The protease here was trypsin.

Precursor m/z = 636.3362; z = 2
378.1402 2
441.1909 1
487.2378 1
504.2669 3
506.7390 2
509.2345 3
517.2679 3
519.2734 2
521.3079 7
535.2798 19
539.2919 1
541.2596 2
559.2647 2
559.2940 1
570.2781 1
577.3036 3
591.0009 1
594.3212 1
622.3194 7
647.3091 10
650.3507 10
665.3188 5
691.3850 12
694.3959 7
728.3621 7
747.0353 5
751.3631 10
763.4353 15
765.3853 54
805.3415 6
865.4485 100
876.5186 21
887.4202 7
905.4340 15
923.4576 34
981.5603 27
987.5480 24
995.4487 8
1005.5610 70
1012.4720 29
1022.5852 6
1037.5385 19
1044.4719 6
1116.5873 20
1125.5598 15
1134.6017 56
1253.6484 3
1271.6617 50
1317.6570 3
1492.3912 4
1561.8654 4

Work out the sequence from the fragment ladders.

The 2+ precursor ion, m/z 636.3362, has neutral mass 1270.658 Da.

y ions: C-terminus first, starting mass water plus a proton (19.018):
y ion 521.3079: +502.2901 = an unresolved gap
y ion 650.3507: +129.0428 = E
y ion 763.4353: +113.0846 = L/I
y ion 876.5186: +113.0833 = L/I
y ion 1005.5610: +129.0424 = E
y ion 1134.6017: +129.0407 = E
Remainder from the last y ion to MH+: 137.06 = H

b series, read from the N-terminus, beginning at a proton (1.007):
b ion 509.2345: +508.2272 = an unresolved gap
b ion 622.3194: +113.0849 = L/I
b ion 751.3631: +129.0437 = E
b ion 1012.4720: +261.1089 = a gap consistent with F + N
b ion 1125.5598: +113.0878 = L/I
Mass difference, last b ion to MH+ minus H2O: 128.09 = K

So far the sequence reads HEELLE<gap 261.1089>LK, with masses in place of the unread parts. L = Leu or Ile.

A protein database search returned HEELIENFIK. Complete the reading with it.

- NF: calculated 261.111, observed 261.1089
Total: 1270.656 Da calculated, 1270.658 Da from the precursor.

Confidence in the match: 99%
Matched peaks: 378.1402 b3-H2O+, 506.7390 b8++, 509.2345 b4+, 521.3079 y4+, 559.2940 y9-NH3++, 594.3212 a5+, 622.3194 b5+, 650.3507 y5+, 751.3631 b6+, 763.4353 y6+, 876.5186 y7+, 987.5480 y8-H2O+, 995.4487 b8-NH3+, 1005.5610 y8+, 1012.4720 b8+, 1116.5873 y9-H2O+, 1125.5598 b9+, 1134.6017 y9+, 1271.6617 prec+